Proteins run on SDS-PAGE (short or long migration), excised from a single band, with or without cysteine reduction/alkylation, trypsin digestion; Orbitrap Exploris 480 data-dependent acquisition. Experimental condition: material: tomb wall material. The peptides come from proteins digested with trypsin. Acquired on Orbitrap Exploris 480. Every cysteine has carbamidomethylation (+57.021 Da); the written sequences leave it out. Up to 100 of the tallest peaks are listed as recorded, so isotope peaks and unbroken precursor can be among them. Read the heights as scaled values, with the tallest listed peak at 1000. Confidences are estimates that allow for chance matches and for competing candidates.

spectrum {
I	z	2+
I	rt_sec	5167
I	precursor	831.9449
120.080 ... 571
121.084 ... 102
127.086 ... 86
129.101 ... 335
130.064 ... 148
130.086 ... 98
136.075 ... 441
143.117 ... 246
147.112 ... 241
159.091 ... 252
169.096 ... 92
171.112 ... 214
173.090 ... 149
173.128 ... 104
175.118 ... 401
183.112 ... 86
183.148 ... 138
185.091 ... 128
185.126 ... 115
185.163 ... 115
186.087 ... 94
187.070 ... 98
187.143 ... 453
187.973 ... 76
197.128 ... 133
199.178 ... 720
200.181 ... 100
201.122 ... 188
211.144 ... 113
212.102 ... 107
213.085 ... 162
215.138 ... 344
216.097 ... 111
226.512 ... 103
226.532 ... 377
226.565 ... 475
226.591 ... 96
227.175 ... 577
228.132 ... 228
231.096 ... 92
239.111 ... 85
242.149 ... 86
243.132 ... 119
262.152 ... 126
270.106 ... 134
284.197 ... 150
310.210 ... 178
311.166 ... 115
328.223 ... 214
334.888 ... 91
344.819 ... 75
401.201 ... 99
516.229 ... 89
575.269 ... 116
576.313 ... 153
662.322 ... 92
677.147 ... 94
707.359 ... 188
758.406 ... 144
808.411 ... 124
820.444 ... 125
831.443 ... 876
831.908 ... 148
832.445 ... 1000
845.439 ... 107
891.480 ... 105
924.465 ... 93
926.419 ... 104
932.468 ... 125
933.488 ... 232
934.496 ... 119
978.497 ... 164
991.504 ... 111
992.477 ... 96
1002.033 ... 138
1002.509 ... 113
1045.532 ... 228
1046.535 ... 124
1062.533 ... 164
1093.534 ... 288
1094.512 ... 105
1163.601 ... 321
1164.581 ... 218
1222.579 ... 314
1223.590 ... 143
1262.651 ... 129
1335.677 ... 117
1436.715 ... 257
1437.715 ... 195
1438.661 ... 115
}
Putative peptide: IITLEDSALMMQAVK, 0.99
Chemical formula: C72H127N17O23S2
Calculated monoisotopic mass: 1661.8732 Da
Precursor error: +1.2 ppm
Intensity explained: 26%
Backbone bonds with an ion: 10 of 14
Precursor neutral mass: 1661.875 Da
Labelled peaks:
a2 199.18
b2 227.18
y1-H2O 129.10
y11 1222.58
y10 1093.53
y13 1436.72
y1 147.11
b3 328.22
y13 M+1 1437.72
y6 707.36
b3-H2O 310.21
y9 978.50
y5 576.31
y11 M+1 1223.59
y7 820.44
y12 1335.68
y8 891.48
a2 M+1 200.18
y1-NH3 130.09